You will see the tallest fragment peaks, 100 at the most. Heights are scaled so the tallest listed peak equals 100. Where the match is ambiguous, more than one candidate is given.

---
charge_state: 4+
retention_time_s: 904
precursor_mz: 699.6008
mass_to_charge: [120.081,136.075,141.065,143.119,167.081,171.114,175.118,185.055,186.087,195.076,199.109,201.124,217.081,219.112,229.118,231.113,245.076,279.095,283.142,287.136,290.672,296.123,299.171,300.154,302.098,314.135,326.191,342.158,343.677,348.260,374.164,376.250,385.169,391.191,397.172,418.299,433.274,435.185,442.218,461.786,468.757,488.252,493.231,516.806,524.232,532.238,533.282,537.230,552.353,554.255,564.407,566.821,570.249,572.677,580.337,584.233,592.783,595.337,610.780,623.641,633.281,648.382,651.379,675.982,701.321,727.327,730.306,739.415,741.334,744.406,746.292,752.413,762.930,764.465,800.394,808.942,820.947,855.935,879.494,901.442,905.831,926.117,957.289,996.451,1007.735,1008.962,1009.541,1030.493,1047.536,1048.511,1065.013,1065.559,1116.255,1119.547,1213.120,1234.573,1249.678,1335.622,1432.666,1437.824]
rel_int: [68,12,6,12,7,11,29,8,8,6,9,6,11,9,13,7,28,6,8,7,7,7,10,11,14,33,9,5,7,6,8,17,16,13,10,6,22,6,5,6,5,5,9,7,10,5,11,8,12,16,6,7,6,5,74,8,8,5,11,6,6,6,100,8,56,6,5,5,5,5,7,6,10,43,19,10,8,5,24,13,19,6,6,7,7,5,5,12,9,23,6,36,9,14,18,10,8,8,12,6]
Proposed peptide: [TMTpro]-AGFALDEGIANPTDAFTVFYSER (prob. 99%)
Modified residues: a TMTpro tag on the N-terminus
Residues whose order the peaks leave open: E7-G8, I9-A10, S21-E22
Identified fragments: 175.118 = y1+; 391.191 = y3+; 554.255 = y4+; 701.321 = y5+; 800.394 = y6+; 901.442 = y7+; 1048.511 = y8+; 1119.547 = y9+; 1234.573 = y10+; 1335.622 = y11+; 1432.666 = y12+; 376.250 = b1+; 433.274 = b2+; 580.337 = b3+; 651.379 = b4+; 764.465 = b5+; 879.494 = b6+; 1065.559 = b8+; 1249.678 = b10+; 287.136 = y2-NH3+; 374.164 = y3-NH3+; 537.230 = y4-NH3+; 342.158 = y5-H2O++; 442.218 = y7-H2O++; 1030.493 = y8-H2O+; 1047.536 = b8-H2O+; 348.260 = a1+; 552.353 = a3+; 143.119 = int GI-CO; 171.114 = int GI; 186.087 = int AN; 199.109 = int PT; 201.124 = int TV; 217.081 = int TD; 219.112 = int FA; 229.118 = int LD; 245.076 = int DE; 283.142 = int ANP; 296.123 = int PTD-H2O; 299.171 = int IAN; 300.154 = int ALD; 302.098 = int DEG; 314.135 = int PTD; 385.169 = int PTDA; 435.185 = int TDAF; 532.238 = int PTDAF; 120.081 = imm. F; 136.075 = imm. Y

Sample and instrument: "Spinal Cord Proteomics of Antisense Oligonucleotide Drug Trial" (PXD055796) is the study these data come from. The biological source of the sample is Homo sapiens. Recorded for this sample: run type: fraction series; material: spinal cord tissue; extract: high-pH reversed-phase peptide fraction; fraction: 86. Proteolysis: trypsin. Precursors were fragmented using HCD; instrument: Orbitrap Astral.